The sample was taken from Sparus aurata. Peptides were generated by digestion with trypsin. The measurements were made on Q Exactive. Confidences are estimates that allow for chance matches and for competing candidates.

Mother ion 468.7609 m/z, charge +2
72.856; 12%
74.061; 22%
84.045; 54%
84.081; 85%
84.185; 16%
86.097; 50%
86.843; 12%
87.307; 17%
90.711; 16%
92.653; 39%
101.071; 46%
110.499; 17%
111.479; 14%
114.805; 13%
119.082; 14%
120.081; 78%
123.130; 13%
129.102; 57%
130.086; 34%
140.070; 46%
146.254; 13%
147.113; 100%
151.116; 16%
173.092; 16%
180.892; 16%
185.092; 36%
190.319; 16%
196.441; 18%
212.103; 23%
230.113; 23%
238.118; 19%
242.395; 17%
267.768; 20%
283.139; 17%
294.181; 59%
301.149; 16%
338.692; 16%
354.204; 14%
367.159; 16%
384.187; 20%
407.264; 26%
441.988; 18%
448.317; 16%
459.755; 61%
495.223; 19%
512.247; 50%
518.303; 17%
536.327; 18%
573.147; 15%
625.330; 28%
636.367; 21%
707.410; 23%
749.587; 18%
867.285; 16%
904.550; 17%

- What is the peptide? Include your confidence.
  1) QTATQLFK (prob. 99%)

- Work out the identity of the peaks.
  74.061 = Imm-T, 84.045 = Imm-Q-NH3, 84.081 = Imm-K-NH3, 86.097 = Imm-L/I, 101.071 = a1, 120.081 = Imm-F, 129.102 = y1-H2O, 130.086 = y1-NH3, 147.113 = y1, 173.092 = internal-TA, 212.103 = b2-H2O, 230.113 = b2, 283.139 = b3-H2O, 294.181 = y2, 301.149 = b3, 354.204 = y6 2+, 384.187 = b4-H2O, 407.264 = y3, 459.755 = precursor-H2O 2+, 512.247 = b5-H2O, 518.303 = y4-NH3, 625.330 = b6-H2O, 636.367 = y5, 707.410 = y6

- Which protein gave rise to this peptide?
  60S ribosomal protein L7a (RPL7A, A0A671W8S7), residues 90 to 97.